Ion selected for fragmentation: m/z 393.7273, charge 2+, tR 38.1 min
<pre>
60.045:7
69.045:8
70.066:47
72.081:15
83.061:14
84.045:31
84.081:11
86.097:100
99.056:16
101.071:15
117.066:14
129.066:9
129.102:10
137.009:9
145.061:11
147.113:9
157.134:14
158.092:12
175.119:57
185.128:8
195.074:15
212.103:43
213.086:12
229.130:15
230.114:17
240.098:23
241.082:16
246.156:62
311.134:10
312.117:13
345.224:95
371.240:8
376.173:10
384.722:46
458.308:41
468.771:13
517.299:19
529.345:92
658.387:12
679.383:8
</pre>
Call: QEALVAR (confidence 0.99)
Elemental formula: C33H59N11O11
Cleavages seen: 6 of 6
Species: Mus musculus
Observed mass: 785.440 Da
Residues the ladder does not order: none
Peak annotations:
<pre>
60.045:7 (none)
69.045:8 (none)
70.066:47 (none)
72.081:15 (imm. V)
83.061:14 (none)
84.045:31 (imm. E-H2O)
84.081:11 (none)
86.097:100 (imm. L/I)
99.056:16 (none)
101.071:15 (a1)
117.066:14 (none)
129.066:9 (none)
129.102:10 (none)
137.009:9 (none)
145.061:11 (none)
147.113:9 (none)
157.134:14 (internal AL-CO)
158.092:12 (y1-NH3)
175.119:57 (y1)
185.128:8 (internal AL)
195.074:15 (none)
212.103:43 (none)
213.086:12 (none)
229.130:15 (y2-NH3)
230.114:17 (a2)
240.098:23 (b2-H2O)
241.082:16 (b2-NH3)
246.156:62 (y2)
311.134:10 (b3-H2O)
312.117:13 (b3-NH3)
345.224:95 (y3)
371.240:8 (none)
376.173:10 (none)
384.722:46 (precursor-H2O^2)
458.308:41 (y4)
468.771:13 (none)
517.299:19 (none)
529.345:92 (y5)
658.387:12 (y6)
679.383:8 (none)
</pre>

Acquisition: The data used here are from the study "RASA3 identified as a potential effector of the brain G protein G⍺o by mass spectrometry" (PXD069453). Sample: Mus musculus. Sample conditions: material: whole brain lysate immunoprecipitate; treatment: control IgG IP; extract: gel plug in-gel tryptic digest. Proteins were proteolysed with trypsin. The mass spectrometer used was Q Exactive Plus, with HCD as the fragmentation method.